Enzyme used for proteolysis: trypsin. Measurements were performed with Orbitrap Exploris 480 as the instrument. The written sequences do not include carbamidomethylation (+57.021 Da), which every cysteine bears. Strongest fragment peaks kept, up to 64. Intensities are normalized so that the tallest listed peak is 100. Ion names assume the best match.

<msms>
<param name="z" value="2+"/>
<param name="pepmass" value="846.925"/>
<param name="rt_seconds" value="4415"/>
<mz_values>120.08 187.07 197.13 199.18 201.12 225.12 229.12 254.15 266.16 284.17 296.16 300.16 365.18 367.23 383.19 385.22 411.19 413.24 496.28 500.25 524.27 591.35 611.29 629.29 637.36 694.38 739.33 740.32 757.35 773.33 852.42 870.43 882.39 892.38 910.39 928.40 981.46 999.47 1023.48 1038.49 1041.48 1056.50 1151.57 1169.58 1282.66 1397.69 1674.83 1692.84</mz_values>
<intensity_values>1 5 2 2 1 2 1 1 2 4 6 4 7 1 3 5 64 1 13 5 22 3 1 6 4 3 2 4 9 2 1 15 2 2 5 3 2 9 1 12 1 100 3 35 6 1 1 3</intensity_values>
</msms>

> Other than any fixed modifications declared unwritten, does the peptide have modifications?
Yes, modified as follows: cyclisation to pyroglutamate on the N-terminus.

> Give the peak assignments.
{"y2": 284.17, "y3": 385.22, "y4": 500.25, "y5": 629.29, "y6": 757.35, "y7": 870.43, "y8": 999.47, "y9": 1056.50, "y10": 1169.58, "y11": 1282.66, "y12": 1397.69, "b2": 225.12, "b3": 296.16, "b4": 411.19, "b5": 524.27, "b6": 637.36, "b7": 694.38, "y2-H2O": 266.16, "y6-H2O": 739.33, "y6-NH3": 740.32, "y7-H2O": 852.42, "y8-H2O": 981.46, "y9-H2O": 1038.49, "y10-H2O": 1151.57, "a2": 197.13, "a4": 383.19, "a5": 496.28, "parent": 1692.84, "internal AD": 187.07, "internal DL-CO": 201.12, "internal DL": 229.12, "internal IAD": 300.16, "internal IADL": 413.24}

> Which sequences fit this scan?
[-17.0265]-QIADLIGEIQEDTHK
Conf.: 0.99

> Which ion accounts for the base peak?
The signal at m/z 1056.50 corresponds to y9, namely the last 9 residues (GEIQEDTHK), charge 1+.

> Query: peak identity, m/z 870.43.
The ion at m/z 870.43 is y7, corresponding to the last 7 residues (IQEDTHK), charge 1+.

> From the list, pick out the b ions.
b2, b3, b4, b5, b6 and b7.